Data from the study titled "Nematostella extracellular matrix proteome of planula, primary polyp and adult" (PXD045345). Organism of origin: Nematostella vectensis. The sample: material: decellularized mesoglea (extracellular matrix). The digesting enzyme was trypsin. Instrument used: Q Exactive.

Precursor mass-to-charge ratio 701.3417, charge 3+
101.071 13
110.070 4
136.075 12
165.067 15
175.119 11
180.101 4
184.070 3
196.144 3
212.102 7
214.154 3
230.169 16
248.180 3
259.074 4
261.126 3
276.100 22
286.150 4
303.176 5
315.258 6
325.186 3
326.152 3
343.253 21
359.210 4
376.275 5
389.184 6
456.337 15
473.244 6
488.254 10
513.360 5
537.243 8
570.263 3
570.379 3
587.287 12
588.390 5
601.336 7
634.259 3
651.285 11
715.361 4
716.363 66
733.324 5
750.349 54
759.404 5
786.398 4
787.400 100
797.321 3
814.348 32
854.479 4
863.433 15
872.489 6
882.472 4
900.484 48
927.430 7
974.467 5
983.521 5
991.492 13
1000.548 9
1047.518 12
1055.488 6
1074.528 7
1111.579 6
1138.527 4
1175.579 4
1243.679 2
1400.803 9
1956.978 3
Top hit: [TMT6plex]-EELDAIM[Oxidation]QIYNSM[Oxidation]QR (almost certain)
PTMs: a TMT 6/10/11-plex tag on the N-terminus, oxidation on M7 and oxidation on M13
Source protein: Fibrillar collagen NC1 domain-containing protein (NEMVEDRAFT_v1g240903, A7RV65)
Position in protein: 115-129
Species: Nematostella vectensis
Observed mass: 2101.003 Da
Residues the ladder does not order: S12-M13
Ions assigned:
101.071 13 immonium Q
110.070 4 ?
136.075 12 immonium Y
165.067 15 ?
175.119 11 y1
180.101 4 ?
184.070 3 ?
196.144 3 ?
212.102 7 ?
214.154 3 ?
230.169 16 tag ion
248.180 3 ?
259.074 4 ?
261.126 3 int IM[Oxidation]
276.100 22 int M[Oxidation]Q
286.150 4 y2-NH3
303.176 5 y2
315.258 6 ?
325.186 3 ?
326.152 3 ?
343.253 21 ?
359.210 4 b1
376.275 5 ?
389.184 6 int IM[Oxidation]Q
456.337 15 ?
473.244 6 y4-CH4SO
488.254 10 b2
513.360 5 ?
537.243 8 y4
570.263 3 ?
570.379 3 ?
587.287 12 y5-CH4SO
588.390 5 ?
601.336 7 b3
634.259 3 y5-NH3
651.285 11 y5
715.361 4 ?
716.363 66 b4
733.324 5 ?
750.349 54 y6-CH4SO
759.404 5 a5
786.398 4 ?
787.400 100 b5
797.321 3 y6-NH3
814.348 32 y6
854.479 4 ?
863.433 15 y7-CH4SO
872.489 6 a6
882.472 4 b6-H2O
900.484 48 b6
927.430 7 y7
974.467 5 ?
983.521 5 b7-CH4SO
991.492 13 y8-CH4SO
1000.548 9 ?
1047.518 12 b7
1055.488 6 y8
1074.528 7 ?
1111.579 6 b8-CH4SO
1138.527 4 y9-CH4SO
1175.579 4 b8
1243.679 2 ?
1400.803 9 ?
1956.978 3 ?